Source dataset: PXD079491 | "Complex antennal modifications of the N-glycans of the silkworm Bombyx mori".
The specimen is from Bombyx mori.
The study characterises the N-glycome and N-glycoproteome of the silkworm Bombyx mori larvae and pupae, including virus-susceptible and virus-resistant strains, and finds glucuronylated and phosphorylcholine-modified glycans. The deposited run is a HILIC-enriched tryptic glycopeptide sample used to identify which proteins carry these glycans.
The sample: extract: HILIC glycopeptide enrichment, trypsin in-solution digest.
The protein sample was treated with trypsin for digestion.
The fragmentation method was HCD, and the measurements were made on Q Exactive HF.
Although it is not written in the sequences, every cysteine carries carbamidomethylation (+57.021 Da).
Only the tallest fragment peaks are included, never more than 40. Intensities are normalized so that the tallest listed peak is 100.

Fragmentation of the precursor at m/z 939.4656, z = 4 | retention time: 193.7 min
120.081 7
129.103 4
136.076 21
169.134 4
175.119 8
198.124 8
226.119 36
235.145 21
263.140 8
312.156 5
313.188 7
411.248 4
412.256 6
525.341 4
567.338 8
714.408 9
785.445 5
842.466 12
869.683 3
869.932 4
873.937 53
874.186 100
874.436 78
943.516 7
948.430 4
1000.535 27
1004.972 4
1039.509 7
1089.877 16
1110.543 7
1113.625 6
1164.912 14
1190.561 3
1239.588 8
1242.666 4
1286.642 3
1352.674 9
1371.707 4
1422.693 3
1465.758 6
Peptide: YVPQPVDINTCSVYDKYDILEEIGTGAFGVVHR
Confidence: probable
Lower-ranked matches: none found
Modifications: only the fixed ones
Monoisotopic mass: 3753.8349 Da
Matched intensity: 78%
Bond coverage: 13 of 32
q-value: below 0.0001
Measured neutral mass: 3753.833 Da
Identified fragments: 120.081 = F immonium | 136.076 = Y immonium | 175.119 = y1+ | 235.145 = a2+ | 263.140 = b2+ | 312.156 = internal PVD | 411.248 = y3+ | 567.338 = y5+ | 714.408 = y6+ | 785.445 = y7+ | 842.466 = y8+ | 873.937 = y31++++ | 874.186 = y31++++ isotope | 874.436 = y31++++ 2nd isotope | 943.516 = y9+ | 1000.535 = y10+ | 1089.877 = y29+++ | 1110.543 = b10-NH3+ | 1113.625 = y11+ | 1164.912 = y31+++ | 1242.666 = y12+ | 1371.707 = y13+
Likely also present: IAQVILEATGLDVESYR, 2+, precursor 939.02. Ions: 313.188 = b3+ | 412.256 = b4+ | 525.341 = b5+ | 1039.509 = y9+ | 1239.588 = y11+ | 1352.674 = y12+ | 1465.758 = y13+